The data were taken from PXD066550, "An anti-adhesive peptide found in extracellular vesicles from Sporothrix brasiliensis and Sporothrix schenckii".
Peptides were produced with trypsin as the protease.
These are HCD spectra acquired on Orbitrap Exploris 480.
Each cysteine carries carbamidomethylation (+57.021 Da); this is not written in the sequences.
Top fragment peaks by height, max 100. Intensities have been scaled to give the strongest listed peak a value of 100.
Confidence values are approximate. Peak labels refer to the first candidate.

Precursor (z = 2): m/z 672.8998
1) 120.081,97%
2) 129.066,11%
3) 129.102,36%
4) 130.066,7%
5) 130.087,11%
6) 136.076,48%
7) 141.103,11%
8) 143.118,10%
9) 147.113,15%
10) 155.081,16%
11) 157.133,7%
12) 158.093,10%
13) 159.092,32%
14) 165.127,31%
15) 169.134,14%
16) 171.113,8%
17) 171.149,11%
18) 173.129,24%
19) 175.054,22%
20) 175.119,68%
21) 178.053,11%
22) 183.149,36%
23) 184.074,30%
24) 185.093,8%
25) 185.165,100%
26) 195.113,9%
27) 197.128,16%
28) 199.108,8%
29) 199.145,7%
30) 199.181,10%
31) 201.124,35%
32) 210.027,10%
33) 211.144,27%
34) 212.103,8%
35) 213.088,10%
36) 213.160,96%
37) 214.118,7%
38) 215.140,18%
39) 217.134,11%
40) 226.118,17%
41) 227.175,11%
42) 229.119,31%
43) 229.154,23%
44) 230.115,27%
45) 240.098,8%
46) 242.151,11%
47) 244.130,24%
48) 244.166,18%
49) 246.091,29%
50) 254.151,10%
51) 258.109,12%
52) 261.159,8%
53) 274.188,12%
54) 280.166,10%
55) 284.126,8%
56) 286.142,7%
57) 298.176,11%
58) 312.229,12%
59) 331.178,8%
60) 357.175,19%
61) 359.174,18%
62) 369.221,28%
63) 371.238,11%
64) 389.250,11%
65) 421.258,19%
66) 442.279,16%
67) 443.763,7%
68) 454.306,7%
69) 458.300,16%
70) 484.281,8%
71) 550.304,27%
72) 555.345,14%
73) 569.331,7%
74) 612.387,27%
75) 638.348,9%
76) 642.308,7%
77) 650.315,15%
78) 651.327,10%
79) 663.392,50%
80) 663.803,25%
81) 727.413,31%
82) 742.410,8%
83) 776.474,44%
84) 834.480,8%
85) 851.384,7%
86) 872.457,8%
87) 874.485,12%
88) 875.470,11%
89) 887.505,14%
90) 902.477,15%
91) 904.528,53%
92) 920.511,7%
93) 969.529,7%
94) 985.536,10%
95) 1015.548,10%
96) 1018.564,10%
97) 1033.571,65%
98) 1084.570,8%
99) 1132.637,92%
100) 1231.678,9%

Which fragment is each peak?
120.081 Imm-F, 158.093 y1-NH3, 175.119 y1, 185.165 a2, 213.160 b2, 274.188 y2, 312.229 b3, 357.175 int(VEQ), 421.258 y3, 443.763 y7-H2O^2+, 484.281 int(EQLL), 550.304 y4, 569.331 b5, 663.392 y5, 776.474 y6, 887.505 y7-NH3, 904.528 y7, 1015.548 y8-H2O, 1033.571 y8, 1132.637 y9

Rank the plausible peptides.
LVVEQLLEFVR
ID confidence: almost certain, 99%

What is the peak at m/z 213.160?
The ion at m/z 213.160 is b2, corresponding to the first 2 residues (LV), charge 1+.